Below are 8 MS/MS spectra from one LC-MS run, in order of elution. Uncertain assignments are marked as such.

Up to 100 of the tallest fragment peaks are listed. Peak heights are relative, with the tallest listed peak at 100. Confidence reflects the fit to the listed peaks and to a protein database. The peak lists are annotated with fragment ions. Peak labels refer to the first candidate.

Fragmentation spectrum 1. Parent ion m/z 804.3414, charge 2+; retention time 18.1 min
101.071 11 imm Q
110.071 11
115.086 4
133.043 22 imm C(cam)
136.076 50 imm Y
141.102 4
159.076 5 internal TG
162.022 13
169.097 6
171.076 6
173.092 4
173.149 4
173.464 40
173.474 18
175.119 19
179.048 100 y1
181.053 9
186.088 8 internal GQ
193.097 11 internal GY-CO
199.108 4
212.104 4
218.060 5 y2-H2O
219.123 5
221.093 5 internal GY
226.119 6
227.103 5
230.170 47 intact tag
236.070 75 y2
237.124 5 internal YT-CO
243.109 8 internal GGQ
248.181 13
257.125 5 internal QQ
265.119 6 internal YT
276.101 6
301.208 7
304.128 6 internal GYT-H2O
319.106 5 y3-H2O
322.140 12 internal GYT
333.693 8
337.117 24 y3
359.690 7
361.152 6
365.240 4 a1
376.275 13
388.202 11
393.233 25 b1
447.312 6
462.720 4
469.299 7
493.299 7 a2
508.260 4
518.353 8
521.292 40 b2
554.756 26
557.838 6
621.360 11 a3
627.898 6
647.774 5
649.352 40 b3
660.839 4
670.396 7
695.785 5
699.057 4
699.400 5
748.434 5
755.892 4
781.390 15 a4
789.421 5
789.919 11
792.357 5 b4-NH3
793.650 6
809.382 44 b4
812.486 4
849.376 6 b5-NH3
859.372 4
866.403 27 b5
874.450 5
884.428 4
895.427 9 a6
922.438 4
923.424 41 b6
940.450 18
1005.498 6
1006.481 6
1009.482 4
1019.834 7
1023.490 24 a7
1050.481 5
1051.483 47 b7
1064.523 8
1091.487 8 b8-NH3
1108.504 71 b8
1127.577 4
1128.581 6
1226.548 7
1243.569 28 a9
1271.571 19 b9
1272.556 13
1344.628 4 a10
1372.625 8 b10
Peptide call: [+229.1629]-YQQC[+57.0215]GGQGYTGC[+57.0215]
Confidence in the match: firm, 99%

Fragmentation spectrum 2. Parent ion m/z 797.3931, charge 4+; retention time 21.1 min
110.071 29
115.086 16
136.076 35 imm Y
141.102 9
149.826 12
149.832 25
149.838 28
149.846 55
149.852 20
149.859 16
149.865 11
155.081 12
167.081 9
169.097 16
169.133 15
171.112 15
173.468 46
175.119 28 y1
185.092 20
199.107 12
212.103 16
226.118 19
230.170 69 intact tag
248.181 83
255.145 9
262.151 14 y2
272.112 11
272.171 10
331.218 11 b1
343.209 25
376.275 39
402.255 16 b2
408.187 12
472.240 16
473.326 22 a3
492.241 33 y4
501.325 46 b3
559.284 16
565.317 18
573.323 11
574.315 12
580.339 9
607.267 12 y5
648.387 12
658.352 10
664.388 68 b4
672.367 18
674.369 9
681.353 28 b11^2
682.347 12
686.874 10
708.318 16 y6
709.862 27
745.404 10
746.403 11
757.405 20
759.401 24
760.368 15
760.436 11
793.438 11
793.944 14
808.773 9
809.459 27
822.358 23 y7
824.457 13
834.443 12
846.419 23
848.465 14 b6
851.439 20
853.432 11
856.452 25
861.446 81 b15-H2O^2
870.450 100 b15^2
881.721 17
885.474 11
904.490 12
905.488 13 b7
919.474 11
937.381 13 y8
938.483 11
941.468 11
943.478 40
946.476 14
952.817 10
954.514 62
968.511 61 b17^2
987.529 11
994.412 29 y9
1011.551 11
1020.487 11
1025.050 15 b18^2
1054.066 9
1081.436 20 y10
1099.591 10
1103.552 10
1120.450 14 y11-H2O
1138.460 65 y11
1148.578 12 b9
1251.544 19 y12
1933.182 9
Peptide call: [+229.1629]-TAVYPSGQN[+0.9840]GRPPPSPVLGSGDNTDTESR
Confidence in the match: good, 95%

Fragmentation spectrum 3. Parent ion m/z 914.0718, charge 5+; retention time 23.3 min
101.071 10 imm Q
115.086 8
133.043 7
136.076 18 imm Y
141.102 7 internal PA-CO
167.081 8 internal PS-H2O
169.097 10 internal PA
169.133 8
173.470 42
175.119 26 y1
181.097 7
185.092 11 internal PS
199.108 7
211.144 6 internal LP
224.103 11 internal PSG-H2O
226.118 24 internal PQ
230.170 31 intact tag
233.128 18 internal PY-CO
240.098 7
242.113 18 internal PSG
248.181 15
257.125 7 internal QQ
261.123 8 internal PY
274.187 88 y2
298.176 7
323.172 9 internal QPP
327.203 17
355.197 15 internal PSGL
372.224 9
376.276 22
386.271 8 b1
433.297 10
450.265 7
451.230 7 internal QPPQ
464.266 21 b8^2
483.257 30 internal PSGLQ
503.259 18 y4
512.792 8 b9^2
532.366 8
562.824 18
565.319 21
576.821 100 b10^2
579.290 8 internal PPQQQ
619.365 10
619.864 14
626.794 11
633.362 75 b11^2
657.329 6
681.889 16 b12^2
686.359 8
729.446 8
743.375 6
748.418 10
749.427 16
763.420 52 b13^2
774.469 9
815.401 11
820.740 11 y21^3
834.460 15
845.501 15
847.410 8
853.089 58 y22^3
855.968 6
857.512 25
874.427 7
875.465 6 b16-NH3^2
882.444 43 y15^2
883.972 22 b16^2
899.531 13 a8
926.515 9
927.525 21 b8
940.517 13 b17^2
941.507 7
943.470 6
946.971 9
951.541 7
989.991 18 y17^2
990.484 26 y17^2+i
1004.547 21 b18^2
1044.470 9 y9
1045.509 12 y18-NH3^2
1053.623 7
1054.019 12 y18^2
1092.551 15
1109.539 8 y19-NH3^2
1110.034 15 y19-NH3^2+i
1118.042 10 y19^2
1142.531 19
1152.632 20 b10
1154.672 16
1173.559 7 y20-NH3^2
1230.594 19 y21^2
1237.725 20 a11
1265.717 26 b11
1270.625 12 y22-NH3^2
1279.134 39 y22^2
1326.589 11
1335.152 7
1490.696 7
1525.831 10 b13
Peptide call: [+229.1629]-RPAGTGSAPQLPYPSGLQPPQQQSQPLQQPRPNQSDNDVR via the M+2 peak
Confidence in the match: good, 85%

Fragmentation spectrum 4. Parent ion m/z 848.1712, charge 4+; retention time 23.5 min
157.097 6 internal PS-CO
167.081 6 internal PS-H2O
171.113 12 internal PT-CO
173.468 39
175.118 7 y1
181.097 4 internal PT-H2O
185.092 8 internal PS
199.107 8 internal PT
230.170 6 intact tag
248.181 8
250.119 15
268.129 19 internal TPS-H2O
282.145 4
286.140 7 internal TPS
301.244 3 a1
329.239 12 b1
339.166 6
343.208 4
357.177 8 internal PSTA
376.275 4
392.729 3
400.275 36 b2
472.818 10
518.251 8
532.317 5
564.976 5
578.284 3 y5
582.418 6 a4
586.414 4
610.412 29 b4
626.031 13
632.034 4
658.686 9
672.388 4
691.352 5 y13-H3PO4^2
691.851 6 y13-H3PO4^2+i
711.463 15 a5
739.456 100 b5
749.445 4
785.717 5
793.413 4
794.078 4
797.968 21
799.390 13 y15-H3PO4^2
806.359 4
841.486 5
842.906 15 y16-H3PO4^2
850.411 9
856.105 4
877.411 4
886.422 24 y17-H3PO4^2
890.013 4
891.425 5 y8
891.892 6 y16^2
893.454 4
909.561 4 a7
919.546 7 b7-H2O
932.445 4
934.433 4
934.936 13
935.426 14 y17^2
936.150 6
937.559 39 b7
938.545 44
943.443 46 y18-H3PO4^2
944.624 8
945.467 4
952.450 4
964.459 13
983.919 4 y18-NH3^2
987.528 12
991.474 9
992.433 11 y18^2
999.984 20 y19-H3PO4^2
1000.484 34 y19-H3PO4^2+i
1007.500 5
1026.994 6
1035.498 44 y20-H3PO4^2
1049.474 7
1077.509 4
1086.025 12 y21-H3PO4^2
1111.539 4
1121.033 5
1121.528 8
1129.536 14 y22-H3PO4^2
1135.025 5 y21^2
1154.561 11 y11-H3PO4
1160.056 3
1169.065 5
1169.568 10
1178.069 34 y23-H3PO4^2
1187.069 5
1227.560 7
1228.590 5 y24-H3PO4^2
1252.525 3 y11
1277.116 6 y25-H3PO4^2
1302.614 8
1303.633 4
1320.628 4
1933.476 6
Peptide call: [+229.1629]-VAPLEPTPSTALNSSSEARPPS[+79.9663]QQGTSTNR
Confidence in the match: fair, 75%
Close rivals: [+229.1629]-VAPLEPTPSTALNSSSEARPPSQQGTS[+79.9663]TNR - speculative, 10%
Localization is not certain.

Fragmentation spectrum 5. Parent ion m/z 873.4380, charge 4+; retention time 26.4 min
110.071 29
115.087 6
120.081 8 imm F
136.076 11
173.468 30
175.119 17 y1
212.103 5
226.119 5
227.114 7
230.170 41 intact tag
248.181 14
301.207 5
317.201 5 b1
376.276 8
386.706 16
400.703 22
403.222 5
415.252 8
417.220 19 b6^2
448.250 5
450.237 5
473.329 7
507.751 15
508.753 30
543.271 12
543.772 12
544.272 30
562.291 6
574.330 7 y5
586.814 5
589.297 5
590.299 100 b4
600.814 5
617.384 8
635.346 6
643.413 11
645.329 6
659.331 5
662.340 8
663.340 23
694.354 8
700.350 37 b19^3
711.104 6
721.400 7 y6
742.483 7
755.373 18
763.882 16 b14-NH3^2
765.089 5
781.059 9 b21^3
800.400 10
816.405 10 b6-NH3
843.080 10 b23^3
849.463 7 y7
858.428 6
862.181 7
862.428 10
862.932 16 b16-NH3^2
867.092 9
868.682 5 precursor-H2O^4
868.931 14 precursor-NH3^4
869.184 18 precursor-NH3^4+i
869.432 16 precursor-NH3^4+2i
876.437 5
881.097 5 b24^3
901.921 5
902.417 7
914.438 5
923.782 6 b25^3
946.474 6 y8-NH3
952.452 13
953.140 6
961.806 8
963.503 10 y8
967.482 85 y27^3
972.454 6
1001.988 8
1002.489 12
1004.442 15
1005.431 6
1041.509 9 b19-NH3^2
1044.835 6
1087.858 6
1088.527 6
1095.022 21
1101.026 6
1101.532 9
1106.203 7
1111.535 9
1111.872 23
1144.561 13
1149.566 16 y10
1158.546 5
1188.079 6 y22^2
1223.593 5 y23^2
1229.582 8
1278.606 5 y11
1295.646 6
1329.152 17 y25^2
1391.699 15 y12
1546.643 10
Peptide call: [+229.1629]-SSADSRPNAGASGRPTLEDLEGENQFTNLAR via the M+1 peak
Confidence in the match: good, 90%

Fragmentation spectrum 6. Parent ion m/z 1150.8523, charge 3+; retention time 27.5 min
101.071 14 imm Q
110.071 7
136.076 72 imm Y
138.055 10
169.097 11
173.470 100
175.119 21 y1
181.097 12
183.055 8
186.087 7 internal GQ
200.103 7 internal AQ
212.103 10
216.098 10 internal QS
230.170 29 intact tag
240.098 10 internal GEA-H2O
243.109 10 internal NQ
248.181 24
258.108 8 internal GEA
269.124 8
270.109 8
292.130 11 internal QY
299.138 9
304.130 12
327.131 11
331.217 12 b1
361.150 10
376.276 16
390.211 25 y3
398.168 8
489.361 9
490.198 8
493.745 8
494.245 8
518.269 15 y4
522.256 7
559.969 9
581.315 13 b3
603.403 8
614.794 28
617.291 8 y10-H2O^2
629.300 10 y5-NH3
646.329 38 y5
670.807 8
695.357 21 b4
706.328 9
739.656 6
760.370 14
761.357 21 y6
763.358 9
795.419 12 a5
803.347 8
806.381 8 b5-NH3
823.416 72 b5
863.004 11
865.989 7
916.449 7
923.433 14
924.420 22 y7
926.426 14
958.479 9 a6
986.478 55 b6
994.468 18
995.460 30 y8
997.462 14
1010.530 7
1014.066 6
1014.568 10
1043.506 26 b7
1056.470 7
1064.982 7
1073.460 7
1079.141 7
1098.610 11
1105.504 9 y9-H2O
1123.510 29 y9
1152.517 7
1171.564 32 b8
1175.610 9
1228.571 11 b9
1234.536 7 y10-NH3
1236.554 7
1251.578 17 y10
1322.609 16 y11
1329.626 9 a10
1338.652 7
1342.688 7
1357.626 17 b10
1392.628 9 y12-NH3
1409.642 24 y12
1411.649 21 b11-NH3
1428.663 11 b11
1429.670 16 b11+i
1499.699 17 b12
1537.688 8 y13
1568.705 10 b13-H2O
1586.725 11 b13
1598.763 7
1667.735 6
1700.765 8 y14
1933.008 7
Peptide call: [+229.1629]-TSYNQYGQGEAASYYQSAQQAYN[+0.9840]QQSQR via the M+1 peak
Confidence in the match: good, 90%

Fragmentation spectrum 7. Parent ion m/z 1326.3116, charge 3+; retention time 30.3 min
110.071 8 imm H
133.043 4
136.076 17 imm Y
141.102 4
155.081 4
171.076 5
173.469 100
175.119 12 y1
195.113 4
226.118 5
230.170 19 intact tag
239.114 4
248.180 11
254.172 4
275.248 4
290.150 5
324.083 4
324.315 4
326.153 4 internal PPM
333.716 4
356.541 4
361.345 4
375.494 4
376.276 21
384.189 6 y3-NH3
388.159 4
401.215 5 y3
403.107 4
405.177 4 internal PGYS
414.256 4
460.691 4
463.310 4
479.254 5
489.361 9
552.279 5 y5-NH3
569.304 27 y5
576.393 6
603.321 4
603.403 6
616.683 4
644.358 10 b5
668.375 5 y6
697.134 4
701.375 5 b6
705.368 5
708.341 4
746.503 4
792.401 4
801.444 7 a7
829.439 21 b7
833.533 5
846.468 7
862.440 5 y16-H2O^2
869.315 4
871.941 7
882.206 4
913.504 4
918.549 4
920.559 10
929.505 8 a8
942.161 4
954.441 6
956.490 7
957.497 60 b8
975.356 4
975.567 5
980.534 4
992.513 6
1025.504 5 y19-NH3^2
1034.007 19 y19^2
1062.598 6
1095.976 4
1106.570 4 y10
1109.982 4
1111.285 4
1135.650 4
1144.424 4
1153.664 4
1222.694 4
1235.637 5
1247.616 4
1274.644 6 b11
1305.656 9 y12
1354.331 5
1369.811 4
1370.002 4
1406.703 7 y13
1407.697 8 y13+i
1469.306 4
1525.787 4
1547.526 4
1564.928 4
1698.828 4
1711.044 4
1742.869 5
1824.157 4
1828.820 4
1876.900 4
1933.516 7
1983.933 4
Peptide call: [+229.1629]-TAGGQGQQPGYSSYLNAPPMPTHTAQSGFFVPAPER via the M+1 peak
Confidence in the match: tentative, 55%
Close rivals: [+229.1629]-TAGGQGQQPGYSSYLN[+0.9840]APPMPTHTAQSGFFVPAPER - speculative, 35%
The 1 Da shift has two readings: isotope or deamidation.

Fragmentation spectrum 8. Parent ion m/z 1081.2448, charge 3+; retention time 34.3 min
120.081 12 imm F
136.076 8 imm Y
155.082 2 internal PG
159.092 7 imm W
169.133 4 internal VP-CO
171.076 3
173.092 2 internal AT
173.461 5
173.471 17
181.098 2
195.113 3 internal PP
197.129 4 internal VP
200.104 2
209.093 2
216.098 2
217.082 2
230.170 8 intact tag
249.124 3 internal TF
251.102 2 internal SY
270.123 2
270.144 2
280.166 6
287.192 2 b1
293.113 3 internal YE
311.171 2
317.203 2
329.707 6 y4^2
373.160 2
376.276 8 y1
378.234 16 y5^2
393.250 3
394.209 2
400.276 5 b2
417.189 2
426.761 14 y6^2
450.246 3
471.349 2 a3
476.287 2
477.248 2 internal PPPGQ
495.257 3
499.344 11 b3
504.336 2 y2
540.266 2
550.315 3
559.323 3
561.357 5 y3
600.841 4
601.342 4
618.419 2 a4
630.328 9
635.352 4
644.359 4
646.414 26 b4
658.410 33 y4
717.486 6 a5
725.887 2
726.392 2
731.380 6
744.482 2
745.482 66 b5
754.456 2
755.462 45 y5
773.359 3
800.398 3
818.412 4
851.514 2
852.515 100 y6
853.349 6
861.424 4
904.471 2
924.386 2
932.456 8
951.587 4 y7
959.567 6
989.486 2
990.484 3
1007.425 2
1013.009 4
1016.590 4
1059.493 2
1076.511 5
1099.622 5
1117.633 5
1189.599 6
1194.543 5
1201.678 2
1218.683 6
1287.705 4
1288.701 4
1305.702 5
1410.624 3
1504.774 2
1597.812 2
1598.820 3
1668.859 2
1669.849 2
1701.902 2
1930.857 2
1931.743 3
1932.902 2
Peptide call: [+229.1629]-GIVFVPN[+0.9840]GTTSYEATSWTFVPPPGQK[+229.1629] via the M+2 peak
Confidence in the match: tentative, 60%
Close rivals: [+229.1629]-GIVFVPNGTTSYEATSWTFVPPPGQK[+229.1629] via the M+3 peak - speculative, 25%
The 1 Da shift has two readings: isotope or deamidation.

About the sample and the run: The sample analysed here came from Thermochaetoides thermophila. Sample details: strain: CGMCC 3.17990; material: mycelium; medium: CCM medium; time: 3 days growth; temperature: 30, 50 and 55 °C mixed in one TMT set; fraction: 4. The proteins had been digested by trypsin. The instrument in this experiment was Q Exactive Plus; ions were fragmented by HCD.